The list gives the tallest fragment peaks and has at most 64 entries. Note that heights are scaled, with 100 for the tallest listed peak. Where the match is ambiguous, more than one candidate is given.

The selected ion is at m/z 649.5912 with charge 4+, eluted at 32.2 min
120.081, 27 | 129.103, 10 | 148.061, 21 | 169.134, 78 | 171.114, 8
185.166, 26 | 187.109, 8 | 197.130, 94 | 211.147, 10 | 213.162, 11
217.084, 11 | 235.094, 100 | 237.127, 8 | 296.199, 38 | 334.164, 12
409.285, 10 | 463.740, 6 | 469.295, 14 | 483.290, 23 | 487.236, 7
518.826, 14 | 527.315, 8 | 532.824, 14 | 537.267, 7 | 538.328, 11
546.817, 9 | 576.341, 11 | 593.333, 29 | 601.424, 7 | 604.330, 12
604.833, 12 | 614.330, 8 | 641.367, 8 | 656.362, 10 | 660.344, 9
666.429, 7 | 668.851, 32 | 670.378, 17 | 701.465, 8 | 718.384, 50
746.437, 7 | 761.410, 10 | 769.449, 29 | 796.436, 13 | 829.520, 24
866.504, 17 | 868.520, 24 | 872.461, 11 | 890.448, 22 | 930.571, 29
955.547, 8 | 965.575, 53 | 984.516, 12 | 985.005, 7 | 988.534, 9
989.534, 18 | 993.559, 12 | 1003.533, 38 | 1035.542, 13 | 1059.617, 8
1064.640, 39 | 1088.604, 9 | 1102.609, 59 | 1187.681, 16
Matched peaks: immonium F (120.081); a2 (185.166); b2 (213.162); y9^2 (546.817); y5 (601.424); y10^2 (604.330); y10^2 isotope (604.833); y11-17^2 (660.344); y11^2 (668.851); y12^2 (718.384); y14^2 (796.436); b9 (890.448); y8 (993.559)
Peptide: VIDGPFGGFNGVVEDVNYDKGKLR [90%]
Formula: C117H179N31O36; Precursor mass error: +8.8 ppm; Matched intensity: 19%; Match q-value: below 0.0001; Protein: Transcription termination/antitermination protein NusG (nusG, A0A4P6HJ88); Position in protein: 142-165; Residues the ladder does not order: V1-I2, D3-F9, G11-V12, N17-D19, K20-R24

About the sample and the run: Mid-exponential cells pelleted, sonicated, reduced (DTT), urea-denatured, acrylamide-alkylated, protein aggregation capture on magnetic beads, on-bead trypsin digestion, C8 cleanup; label-free nLC-MS/MS on Orbitrap Exploris 480. Sample conditions: material: cells; genotype: wild type; treatment: electron donor: ethanol; dose: 20 mM; medium: sulfate basal medium with cobalt and vitamin B12; time: mid-exponential phase. The proteins underwent trypsin digestion. The peptide ions were fragmented by HCD; the mass spectrometer was Orbitrap Exploris 480.